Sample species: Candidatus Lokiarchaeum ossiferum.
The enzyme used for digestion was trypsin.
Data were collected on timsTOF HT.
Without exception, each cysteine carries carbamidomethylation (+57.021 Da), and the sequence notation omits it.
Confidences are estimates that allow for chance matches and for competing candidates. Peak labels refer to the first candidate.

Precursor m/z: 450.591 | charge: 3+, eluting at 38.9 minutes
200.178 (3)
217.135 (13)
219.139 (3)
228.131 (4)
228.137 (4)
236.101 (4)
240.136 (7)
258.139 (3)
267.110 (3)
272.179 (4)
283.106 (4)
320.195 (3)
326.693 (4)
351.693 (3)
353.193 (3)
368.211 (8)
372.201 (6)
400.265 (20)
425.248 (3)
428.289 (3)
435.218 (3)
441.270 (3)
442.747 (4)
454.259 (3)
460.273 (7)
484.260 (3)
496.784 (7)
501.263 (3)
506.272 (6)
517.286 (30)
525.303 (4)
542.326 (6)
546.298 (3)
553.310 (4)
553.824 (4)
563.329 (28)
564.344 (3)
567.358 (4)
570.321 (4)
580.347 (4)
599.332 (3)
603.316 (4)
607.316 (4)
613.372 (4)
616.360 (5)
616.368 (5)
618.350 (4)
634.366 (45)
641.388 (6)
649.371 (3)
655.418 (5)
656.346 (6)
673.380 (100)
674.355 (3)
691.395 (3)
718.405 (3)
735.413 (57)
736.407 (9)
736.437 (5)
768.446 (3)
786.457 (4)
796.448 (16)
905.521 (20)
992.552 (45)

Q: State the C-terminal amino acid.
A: Lysine (K).

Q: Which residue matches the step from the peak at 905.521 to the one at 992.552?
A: gap=87.031; residue=serine (S); residue mass=87.032

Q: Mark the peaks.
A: 400.265 [y3 +PRK], 563.329 [y4 +Y], 634.366 [y5 +A], 735.413 [y6 +T], 368.211 [y6 2+], 905.521 [y8 +GL], 992.552 [y9 +S], 496.784 [y9 2+], 546.298 [y4-NH3], 484.260 [b5-H2O], 217.135 [a2]

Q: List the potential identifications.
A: MIISGLTAYPRK
Certainty: confident, 99%
Close rivals: none close

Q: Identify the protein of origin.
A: Serine hydroxymethyltransferase (glyA, A0ABY6HW69), residues 169 to 180.